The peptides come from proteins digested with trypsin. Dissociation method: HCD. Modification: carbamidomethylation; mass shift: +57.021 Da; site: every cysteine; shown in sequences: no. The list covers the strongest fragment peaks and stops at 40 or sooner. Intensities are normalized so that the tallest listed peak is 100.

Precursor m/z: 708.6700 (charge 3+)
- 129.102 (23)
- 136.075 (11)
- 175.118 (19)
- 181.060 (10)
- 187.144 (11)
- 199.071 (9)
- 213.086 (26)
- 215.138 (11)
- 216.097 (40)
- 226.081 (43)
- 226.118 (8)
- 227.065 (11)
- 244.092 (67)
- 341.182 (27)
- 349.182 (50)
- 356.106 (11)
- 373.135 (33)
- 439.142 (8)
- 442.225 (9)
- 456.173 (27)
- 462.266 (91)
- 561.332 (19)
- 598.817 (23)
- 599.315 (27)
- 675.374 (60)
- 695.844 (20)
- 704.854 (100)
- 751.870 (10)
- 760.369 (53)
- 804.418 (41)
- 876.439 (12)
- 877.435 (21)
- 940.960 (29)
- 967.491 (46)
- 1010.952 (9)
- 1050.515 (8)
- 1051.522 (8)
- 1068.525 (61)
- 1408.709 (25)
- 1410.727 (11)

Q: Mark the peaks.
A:
136.075 imm Y
175.118 y1
187.144 internal-TI-CO
213.086 internal-PD
215.138 internal-TI
216.097 a2
226.081 b2-H2O
227.065 b2-NH3
244.092 b2
341.182 internal-PDK
349.182 y3
356.106 b3-NH3
373.135 b3
442.225 internal-PDKT
456.173 b4-H2O
462.266 y4
561.332 y5
598.817 y10++
599.315 y10++ 13C
675.374 y6
695.844 y12-H2O++
704.854 y12++
760.369 y13-H2O++
804.418 y7
876.439 y15++
940.960 y16++
967.491 y8
1050.515 y9-H2O
1051.522 y9-H2O 13C
1068.525 y9
1408.709 y12

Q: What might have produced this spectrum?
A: NEETIEPDKTYENVLSSR (confidence 99%)

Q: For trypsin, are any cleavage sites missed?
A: 1 skipped, after K9.

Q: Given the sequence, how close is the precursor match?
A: The theoretical m/z is 708.6746, which gives an error of -6.4 ppm.